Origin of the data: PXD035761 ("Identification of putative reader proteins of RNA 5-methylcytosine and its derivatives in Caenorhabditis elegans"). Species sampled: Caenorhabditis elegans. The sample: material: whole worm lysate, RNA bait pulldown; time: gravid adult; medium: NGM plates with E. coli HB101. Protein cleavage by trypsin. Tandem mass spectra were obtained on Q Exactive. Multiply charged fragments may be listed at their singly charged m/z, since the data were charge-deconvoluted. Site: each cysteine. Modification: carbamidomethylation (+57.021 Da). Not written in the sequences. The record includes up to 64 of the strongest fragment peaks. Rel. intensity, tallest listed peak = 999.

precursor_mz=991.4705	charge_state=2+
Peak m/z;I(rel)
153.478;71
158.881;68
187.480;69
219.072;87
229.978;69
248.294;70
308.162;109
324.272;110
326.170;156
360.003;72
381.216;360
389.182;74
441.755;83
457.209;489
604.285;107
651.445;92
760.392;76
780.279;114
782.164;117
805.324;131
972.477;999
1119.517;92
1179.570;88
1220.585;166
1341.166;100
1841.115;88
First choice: [-17.0265]-QTLMFSATFPDSVQEAAR [0.90]
Modifications: cyclisation to pyroglutamate on the N-terminus
Chemical formula: C87H132N22O29S
Monoisotopic mass: 1980.9251 Da
Matched intensity: 52%
Bonds covered: 6 of 17
Observed mass: 1980.926 Da
Order taken from the database: Q1-L3, S6-A7, T8-F9, P10-D11, S12-R18
Annotated peaks: 972.48 y9 | 457.21 b4 | 1220.59 y11 | 326.17 b3 | 308.16 b3-H2O | 604.29 b5 | 760.39 y7